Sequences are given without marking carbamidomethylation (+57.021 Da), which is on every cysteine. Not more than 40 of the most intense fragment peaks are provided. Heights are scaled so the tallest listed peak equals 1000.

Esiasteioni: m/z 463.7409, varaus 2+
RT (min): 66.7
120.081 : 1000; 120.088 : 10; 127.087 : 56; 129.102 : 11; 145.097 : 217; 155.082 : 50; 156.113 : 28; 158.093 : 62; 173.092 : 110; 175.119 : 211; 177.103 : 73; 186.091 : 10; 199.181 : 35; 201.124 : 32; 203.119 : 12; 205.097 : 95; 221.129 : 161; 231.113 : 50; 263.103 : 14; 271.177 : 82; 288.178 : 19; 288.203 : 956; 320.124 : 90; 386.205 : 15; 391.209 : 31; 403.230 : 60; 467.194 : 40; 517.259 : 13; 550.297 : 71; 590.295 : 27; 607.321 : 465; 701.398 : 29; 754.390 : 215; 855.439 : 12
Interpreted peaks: 120.081 imm. F; 145.097 a2; 155.082 b2-H2O; 158.093 y1-NH3; 173.092 b2; 175.119 y1; 177.103 int(FG-CO); 205.097 int(FG); 263.103 int(FD); 271.177 y2-NH3; 288.203 y2; 320.124 int(GFD); 386.205 y3-NH3; 403.230 y3; 467.194 int(FGFD); 550.297 y4; 590.295 y5-NH3; 607.321 y5; 754.390 y6; 855.439 y7
Possible peptides:
* ATFGFDLR (99%)
Modified residues: none
Formula: C43H63N11O12
Monoisotopic mass: 925.4658 Da
From protein: Outer membrane protein beta-barrel domain-containing protein (TDE_1717, Q73LZ5)
Stretches of unproven order: none

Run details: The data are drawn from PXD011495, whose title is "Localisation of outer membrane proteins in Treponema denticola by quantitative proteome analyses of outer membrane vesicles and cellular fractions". The sample under study is from Treponema denticola ATCC 35405. Sample conditions: strain: ATCC 35405. Digestion protease: trypsin. Tandem mass spectra were obtained on Q Exactive by means of HCD fragmentation.